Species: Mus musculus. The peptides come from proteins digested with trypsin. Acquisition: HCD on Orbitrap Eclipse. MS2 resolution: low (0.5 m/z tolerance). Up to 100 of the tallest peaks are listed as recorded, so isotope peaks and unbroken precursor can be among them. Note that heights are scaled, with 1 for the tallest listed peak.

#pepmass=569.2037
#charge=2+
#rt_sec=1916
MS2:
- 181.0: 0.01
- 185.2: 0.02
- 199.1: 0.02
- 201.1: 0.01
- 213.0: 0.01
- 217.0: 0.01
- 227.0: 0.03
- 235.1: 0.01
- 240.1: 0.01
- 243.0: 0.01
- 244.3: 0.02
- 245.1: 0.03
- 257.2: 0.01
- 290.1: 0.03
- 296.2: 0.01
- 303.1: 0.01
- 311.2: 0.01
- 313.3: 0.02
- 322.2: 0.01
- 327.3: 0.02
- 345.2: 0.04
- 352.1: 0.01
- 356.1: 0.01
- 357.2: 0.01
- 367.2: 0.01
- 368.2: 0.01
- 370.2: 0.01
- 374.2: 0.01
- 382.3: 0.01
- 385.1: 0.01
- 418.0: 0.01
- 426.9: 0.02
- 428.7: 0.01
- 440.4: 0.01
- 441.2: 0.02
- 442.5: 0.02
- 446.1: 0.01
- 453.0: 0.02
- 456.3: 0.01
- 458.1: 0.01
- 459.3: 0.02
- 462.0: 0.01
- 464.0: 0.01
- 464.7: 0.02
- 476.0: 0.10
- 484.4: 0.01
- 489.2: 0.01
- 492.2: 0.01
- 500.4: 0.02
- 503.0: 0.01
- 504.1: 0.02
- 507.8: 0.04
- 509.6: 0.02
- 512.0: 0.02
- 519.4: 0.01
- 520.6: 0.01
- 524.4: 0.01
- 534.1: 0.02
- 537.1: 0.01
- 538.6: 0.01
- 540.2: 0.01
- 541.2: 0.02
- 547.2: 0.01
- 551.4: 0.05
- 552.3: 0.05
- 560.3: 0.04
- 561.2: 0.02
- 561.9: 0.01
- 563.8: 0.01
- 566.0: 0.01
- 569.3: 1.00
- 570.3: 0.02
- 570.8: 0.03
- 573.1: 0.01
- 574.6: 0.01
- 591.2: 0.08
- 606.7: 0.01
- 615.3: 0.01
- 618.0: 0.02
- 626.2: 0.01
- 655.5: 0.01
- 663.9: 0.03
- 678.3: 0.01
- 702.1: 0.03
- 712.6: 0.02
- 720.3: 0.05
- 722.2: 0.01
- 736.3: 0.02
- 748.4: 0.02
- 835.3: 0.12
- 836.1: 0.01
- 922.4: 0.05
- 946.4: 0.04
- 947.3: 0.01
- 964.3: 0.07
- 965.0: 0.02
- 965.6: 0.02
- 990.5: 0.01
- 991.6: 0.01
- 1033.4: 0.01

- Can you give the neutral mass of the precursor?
  Applying (m/z − 1.00728) × 2 yields 1136.393 Da.

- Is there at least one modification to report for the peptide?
  Yes. Modification list: acetylation on the N-terminus.

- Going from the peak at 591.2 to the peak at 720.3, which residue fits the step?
  Observed difference: 129.1. Matching residue: glutamate (E). Residue mass: 129.0.

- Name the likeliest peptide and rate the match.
  * (+42.01)-MEDEDGEDR | 99%

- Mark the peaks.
  290.1 = y2+, 303.1 = b2+, 418.0 = b3+, 476.0 = y4+, 547.2 = b4+, 560.3 = p-H2O++, 573.1 = y5-H2O+, 591.2 = y5+, 720.3 = y6+, 835.3 = y7+, 964.3 = y8+

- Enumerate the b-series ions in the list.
  b2, b3 and b4.

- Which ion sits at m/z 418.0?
  The peak at m/z 418.0 comes from b3+, that is, the first 3 residues (MED), charge 1+.